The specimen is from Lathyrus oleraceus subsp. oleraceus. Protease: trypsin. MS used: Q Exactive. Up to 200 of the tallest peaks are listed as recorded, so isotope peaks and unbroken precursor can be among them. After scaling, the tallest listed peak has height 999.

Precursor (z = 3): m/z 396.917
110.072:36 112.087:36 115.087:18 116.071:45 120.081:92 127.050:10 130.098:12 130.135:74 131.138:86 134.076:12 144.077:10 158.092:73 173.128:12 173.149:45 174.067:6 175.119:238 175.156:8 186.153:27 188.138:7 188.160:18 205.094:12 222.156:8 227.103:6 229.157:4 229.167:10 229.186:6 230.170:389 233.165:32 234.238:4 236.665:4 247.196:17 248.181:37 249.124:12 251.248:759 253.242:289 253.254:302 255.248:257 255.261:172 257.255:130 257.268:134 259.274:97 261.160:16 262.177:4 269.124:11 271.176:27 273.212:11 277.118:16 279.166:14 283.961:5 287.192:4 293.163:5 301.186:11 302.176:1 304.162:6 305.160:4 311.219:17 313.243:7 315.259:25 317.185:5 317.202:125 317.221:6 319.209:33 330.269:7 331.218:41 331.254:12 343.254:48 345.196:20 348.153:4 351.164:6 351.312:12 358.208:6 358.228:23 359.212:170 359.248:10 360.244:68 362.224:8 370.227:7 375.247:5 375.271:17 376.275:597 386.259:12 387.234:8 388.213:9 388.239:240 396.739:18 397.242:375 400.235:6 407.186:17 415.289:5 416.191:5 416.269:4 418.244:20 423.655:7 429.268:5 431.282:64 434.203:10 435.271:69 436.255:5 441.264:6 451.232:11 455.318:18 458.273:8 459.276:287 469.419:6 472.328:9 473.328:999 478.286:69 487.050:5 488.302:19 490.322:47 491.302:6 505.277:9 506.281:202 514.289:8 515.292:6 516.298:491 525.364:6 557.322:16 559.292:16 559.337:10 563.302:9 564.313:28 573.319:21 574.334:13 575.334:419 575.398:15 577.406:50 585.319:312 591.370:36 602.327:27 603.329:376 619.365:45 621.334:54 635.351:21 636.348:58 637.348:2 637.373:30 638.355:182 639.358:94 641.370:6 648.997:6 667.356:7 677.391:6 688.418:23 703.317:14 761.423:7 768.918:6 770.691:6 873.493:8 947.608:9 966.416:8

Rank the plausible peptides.
[TMT6plex]-SAAGSIPK[TMT6plex] - almost certain

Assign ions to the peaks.
y1 at 376.275, y2 at 473.328, b1 at 317.202, b2 at 388.239, b3 at 459.276, b4 at 516.298, b5 at 603.329, y1-NH3 at 359.248, y2-H2O at 455.318, b2-H2O at 370.227, b3-H2O at 441.264, b5-H2O at 585.319, a2 at 360.244, a3 at 431.282, a4 at 488.302, a5 at 575.334, whole tag at 230.170, reporter ion at 130.135, reporter ion at 131.138

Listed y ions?
y1 and y2.